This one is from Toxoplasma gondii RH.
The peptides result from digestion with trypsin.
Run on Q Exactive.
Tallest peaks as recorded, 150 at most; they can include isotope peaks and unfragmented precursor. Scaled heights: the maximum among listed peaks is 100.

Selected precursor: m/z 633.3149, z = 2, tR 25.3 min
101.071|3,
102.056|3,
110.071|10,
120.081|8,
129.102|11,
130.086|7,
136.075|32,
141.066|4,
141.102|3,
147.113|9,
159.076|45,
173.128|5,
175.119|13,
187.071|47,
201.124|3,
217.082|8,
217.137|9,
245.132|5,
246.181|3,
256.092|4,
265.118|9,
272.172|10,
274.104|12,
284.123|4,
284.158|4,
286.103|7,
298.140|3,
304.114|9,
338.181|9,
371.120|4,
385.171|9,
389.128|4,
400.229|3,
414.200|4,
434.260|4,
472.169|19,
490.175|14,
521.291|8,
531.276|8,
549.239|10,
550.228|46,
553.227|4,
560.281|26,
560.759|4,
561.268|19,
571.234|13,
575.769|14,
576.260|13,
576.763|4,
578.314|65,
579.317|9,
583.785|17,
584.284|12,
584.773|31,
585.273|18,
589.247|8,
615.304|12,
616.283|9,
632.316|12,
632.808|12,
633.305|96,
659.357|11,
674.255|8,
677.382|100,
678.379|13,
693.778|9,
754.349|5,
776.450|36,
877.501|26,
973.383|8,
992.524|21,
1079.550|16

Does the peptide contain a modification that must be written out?
Nope.

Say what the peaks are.
147.11 y(1) +K
246.18 y(2) +V
434.26 y(4) +ST
521.29 y(5) +S
578.31 y(6) +G
677.38 y(7) +V
776.45 y(8) +V
877.50 y(9) +T
992.52 y(10) +D
1079.55 y(11) +S
187.07 b(2) +DA
274.10 b(3) +S
389.13 b(4) +D
490.18 b(5) +T
589.25 b(6) +V
129.10 y(1)-H2O
130.09 y(1)-NH3
531.28 y(11)-H2O^2
256.09 b(3)-H2O
371.12 b(4)-H2O
472.17 b(5)-H2O
571.23 b(6)-H2O
159.08 a(2)
173.13 int TV-CO
201.12 int TV
217.08 int DT
286.10 int SDT-H2O
304.11 int SDT
579.32 y(6) M+1
678.38 y(7) M+1

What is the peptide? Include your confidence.
1. DASDTVVGSSTVK (prob. 0.99)

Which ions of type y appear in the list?
y1, y2, y4, y5, y6, y7, y8, y9, y10 and y11.